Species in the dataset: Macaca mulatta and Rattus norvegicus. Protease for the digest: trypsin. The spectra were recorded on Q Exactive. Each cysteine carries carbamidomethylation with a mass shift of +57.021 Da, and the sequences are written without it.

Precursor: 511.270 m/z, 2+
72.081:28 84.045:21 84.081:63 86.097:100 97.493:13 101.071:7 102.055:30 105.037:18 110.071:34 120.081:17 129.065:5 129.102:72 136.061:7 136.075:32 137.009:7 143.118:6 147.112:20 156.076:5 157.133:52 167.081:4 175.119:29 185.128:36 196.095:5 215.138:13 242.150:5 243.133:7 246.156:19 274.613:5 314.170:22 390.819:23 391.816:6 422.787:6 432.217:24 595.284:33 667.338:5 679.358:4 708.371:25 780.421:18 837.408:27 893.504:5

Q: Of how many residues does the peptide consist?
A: 9 residues.

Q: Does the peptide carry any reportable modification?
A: None to report.

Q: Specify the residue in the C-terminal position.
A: Arginine, symbol R.

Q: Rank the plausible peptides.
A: ALEIYGAER, almost certain

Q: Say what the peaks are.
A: {"y1": 175.119, "y4": 432.217, "y5": 595.284, "y6": 708.371, "y7": 837.408, "b2": 185.128, "b3": 314.170, "a2": 157.133, "internal-GA-CO": 101.071, "internal-GA": 129.065, "internal-LE-CO": 215.138, "internal-LE": 243.133, "imm E-H2O": 84.045, "imm L/I": 86.097, "imm E": 102.055, "imm Y": 136.075}

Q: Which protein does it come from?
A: TSPY like 1 (TSPYL1, H9FZ82, Macaca mulatta), residues 132 to 140; the same sequence is also encoded elsewhere (other genes: 1).

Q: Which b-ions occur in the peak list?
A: b2 and b3.

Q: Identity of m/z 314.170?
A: m/z 314.170 is labelled b3, which refers to the first 3 residues (ALE), charge 1+.

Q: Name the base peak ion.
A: The identity of the m/z 86.097 peak is imm L/I: the immonium ion of leucine or isoleucine.